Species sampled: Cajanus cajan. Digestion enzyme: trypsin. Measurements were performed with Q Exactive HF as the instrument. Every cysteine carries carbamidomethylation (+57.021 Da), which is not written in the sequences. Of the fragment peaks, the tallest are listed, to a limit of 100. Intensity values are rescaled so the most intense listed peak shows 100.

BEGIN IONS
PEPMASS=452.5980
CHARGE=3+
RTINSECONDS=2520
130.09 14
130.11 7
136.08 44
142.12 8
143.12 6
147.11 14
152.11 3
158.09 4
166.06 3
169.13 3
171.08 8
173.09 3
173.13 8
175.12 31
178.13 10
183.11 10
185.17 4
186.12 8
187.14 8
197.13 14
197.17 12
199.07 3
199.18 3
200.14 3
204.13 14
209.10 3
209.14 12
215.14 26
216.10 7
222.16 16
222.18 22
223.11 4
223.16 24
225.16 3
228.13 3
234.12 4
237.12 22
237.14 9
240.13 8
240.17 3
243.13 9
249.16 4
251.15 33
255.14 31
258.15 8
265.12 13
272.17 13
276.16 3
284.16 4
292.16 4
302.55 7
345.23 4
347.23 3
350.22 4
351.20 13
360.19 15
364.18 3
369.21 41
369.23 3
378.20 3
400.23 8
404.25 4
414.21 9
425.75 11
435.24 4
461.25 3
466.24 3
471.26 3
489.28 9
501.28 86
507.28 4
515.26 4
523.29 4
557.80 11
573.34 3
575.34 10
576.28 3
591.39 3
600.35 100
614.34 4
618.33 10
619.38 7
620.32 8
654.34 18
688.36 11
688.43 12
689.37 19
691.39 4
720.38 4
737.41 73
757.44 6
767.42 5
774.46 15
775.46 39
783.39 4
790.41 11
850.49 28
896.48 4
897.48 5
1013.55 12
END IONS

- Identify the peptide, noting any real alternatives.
  KLTYLHVTQPR (99%)

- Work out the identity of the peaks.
  imm(Y) (136.08), y(1)-NH3 (158.09), y(1) (175.12), internal LT-CO (187.14), internal LT-H2O (197.13), internal HV-CO (209.14), internal LT (215.14), internal LH-CO (223.16), b(2)-NH3 (225.16), internal TY-CO (237.12), internal HV (237.14), internal LH (251.15), y(2)-NH3 (255.14), internal TY (265.12), y(2) (272.17), y(5)-NH3 2+ (292.16), internal LHV (350.22), internal LTY-H2O (360.19), y(6) 2+ (369.21), internal LTY (378.20), y(3) (400.23), internal YLH (414.21), y(7) 2+ (425.75), internal HVTQ (466.24), b(4)-NH3 (489.28), y(4) (501.28), y(8) 2+ (507.28), internal TYLH (515.26), y(9) 2+ (557.80), a(5) (591.39), y(5) (600.35), b(5) (619.38), y(6)-NH3 (720.38), y(6) (737.41), y(7) (850.49), y(8) (1013.55)

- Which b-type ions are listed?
  b5.